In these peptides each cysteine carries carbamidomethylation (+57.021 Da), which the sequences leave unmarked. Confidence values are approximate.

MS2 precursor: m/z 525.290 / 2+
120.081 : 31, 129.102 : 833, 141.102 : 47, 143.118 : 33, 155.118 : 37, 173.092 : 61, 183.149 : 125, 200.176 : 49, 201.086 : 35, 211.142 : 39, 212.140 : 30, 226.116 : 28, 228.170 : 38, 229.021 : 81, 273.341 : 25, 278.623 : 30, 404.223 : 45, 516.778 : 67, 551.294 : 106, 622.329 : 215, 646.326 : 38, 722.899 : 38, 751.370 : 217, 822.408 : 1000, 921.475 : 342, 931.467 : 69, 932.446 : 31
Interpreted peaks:
404.223  y4
551.294  y5 +F
622.329  y6 +A
751.370  y7 +E
822.408  y8 +A
921.475  y9 +V
228.170  b2 +KV
211.142  b2-NH3
200.176  a2
516.778  p-NH3++
173.092  int. AE-CO
201.086  int. AE
120.081  Imm-F
Match: KVAEAFARTG [confident, 99%]
Elemental formula: C46H76N14O14
Backbone bonds with an ion: 6 of 9
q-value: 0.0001
Protein's organism: Homo sapiens
Residues whose order the peaks leave open: A7-G10

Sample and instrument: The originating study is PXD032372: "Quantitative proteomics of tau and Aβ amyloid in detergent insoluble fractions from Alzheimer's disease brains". The sample material stems from Homo sapiens. Conditions of this sample: material: frontal cortex; clinical group: Alzheimer's disease. For digestion, Lys-N was used. Instrument = Orbitrap Eclipse; fragmentation = HCD.